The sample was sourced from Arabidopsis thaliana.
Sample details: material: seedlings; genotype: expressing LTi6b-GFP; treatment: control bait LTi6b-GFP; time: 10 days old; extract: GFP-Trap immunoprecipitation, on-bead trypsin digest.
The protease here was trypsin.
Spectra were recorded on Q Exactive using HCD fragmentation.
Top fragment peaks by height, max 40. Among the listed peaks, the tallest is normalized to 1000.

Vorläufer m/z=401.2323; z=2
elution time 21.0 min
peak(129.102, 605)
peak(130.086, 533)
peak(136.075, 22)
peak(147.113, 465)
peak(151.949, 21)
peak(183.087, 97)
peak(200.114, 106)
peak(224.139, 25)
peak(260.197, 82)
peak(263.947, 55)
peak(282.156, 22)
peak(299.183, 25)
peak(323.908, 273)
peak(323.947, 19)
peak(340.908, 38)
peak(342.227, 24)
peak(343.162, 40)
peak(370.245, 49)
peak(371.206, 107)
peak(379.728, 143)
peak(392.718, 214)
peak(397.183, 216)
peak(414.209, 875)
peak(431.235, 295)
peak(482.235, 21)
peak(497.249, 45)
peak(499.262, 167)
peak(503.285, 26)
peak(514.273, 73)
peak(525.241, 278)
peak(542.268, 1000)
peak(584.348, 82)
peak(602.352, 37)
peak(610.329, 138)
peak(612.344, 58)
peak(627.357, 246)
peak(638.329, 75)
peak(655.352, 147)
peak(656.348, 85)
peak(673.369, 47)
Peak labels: y1-18 = 129.102, y1-17 = 130.086, y1 = 147.113, b1 = 200.114, y2 = 260.197, internal-EAAA = 343.162, prec-17^2+ = 392.718, a5 = 514.273, b5-17 = 525.241, b5 = 542.268, y6 = 602.352, a6 = 627.357, b6-17 = 638.329, b6 = 655.352
Rank 1: [Carbamyl]-REAAALK
Match confidence: 0.60